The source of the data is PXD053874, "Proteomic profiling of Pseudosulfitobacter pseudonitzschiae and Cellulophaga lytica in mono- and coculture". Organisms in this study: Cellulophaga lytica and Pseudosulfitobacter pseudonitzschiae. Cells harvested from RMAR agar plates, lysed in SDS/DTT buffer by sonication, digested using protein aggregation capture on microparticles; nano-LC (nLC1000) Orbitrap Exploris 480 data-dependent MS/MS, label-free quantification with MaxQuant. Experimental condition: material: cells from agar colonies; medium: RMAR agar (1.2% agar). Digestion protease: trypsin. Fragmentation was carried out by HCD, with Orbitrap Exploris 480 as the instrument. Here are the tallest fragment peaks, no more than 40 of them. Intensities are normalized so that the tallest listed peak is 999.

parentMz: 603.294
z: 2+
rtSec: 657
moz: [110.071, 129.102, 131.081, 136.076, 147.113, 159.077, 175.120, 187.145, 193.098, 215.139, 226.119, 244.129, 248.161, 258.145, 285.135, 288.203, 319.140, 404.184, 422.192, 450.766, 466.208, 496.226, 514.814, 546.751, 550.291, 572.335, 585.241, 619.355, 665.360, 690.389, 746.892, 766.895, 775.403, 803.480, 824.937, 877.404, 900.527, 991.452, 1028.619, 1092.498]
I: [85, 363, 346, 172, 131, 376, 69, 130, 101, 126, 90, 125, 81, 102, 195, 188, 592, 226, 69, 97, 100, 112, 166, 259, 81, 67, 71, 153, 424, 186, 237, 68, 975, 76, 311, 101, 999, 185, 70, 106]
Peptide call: ITNGDKDWEK
How sure: 90%
Formula: C52H80N14O19
Theoretical neutral mass: 1204.5724 Da
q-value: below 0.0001
Observed mass: 1204.573 Da
Order not fixed by the main ion series: G4-E9
Ions assigned: {"y(1)-18": 129.102, "y(9)(2+)": 546.751, "y(8)": 991.452, "y(1)": 147.113, "a(2)": 187.145, "b(2)": 215.139, "y(8)(2+)": 496.226, "y(9)": 1092.498, "y(2)-18": 258.145, "y(7)": 877.404}